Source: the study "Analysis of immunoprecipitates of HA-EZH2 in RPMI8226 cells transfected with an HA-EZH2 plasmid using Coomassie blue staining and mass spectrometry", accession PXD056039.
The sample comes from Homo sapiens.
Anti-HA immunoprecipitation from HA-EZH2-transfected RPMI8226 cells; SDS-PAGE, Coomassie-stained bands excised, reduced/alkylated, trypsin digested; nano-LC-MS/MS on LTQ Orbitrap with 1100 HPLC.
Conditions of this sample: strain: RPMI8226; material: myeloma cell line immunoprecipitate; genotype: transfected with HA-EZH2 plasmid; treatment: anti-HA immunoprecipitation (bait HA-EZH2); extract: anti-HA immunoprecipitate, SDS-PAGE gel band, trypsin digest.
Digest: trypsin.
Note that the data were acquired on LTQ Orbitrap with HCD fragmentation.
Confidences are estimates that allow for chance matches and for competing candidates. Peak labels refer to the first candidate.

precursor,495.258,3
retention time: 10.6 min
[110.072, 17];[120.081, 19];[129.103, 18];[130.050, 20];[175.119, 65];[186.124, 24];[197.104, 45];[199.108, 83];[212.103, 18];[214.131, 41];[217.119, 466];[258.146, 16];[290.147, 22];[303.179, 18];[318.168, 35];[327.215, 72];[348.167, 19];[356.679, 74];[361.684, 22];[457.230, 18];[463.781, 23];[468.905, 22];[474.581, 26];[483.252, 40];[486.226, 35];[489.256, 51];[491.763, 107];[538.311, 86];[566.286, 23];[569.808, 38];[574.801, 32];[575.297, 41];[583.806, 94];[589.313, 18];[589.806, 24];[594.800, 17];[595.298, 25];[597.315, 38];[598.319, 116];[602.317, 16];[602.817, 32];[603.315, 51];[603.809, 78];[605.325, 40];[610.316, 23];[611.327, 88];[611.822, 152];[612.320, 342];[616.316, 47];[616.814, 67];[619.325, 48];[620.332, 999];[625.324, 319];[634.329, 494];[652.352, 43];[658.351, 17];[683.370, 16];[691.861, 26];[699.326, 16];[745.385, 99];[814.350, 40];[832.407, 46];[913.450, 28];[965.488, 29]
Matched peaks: 217.119: y2 | 318.168: y3 | 658.351: y6 | 745.385: y7 | 214.131: b2 | 327.215: b3 | 538.311: b5 | 652.352: b6 | 491.763: b9²⁺ | 583.806: b11²⁺ | 634.329: b12²⁺ | 199.108: y2-H2O | 197.104: b2-NH3 | 361.684: b7-NH3²⁺ | 965.488: b9-NH3 | 483.252: b9-NH3²⁺ | 574.801: b11-H2O²⁺ | 575.297: b11-NH3²⁺ | 625.324: b12-H2O²⁺ | 489.256: precursor-H2O³⁺ | 212.103: PN internal
Peptide: GRLPNNSSRPSTPT - almost certain, 99%
Matched intensity: 44%
Bonds covered: 9 of 13
From protein: Histone-lysine N-methyltransferase EZH2 (EZH2, Q15910)
Protein positions: 356-369
Organism: Homo sapiens
Specificity: one end was not made by the enzyme
Order not fixed by the main ion series: G1-R2, P4-N5, P10-S11, P13-T14